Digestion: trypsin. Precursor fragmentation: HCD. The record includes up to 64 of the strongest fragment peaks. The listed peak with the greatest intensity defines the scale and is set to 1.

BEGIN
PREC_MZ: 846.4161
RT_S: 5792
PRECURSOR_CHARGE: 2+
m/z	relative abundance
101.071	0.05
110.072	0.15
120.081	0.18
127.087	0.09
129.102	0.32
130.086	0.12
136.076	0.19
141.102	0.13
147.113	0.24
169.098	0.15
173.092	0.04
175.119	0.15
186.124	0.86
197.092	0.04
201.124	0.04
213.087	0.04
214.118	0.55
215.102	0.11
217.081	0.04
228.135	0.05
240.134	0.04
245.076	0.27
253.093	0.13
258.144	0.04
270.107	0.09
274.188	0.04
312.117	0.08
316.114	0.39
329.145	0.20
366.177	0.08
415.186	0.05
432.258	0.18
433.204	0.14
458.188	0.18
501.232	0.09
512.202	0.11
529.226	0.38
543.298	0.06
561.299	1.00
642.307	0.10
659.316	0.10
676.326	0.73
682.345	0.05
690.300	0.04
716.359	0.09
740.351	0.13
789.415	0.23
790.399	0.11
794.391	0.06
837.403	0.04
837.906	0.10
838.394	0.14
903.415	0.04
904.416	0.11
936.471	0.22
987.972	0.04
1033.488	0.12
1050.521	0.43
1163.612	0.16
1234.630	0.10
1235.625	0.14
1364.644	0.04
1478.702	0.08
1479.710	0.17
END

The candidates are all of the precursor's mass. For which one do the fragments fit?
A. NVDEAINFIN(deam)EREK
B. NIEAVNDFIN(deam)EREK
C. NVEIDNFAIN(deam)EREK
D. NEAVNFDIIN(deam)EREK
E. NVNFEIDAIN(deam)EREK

NVDEAINFIN(deam)EREK, choice A. b and y ions matched: 16 for A, 8 for B, 8 for C, 6 for D and 9 for E.

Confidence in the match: 99%
Fragment matches:
mz,ion
120.08,immonium F
129.10,y1-18
130.09,y1-17
147.11,y1
186.12,a2
197.09,b2-17
214.12,b2
215.10,internal VD
217.08,internal DE-28
228.14,internal IN
245.08,internal DE
258.14,y2-18
312.12,b3-17
316.11,internal DEA
329.15,b3
432.26,y3
458.19,b4
501.23,a5
512.20,b5-17
529.23,b5
561.30,y4
642.31,b6
676.33,y5
682.35,y11(2+)
789.42,y6
837.40,parent-18(2+)
837.91,parent-17(2+)
903.42,b8
936.47,y7
1033.49,y8-17
1050.52,y8
1163.61,y9
1478.70,y12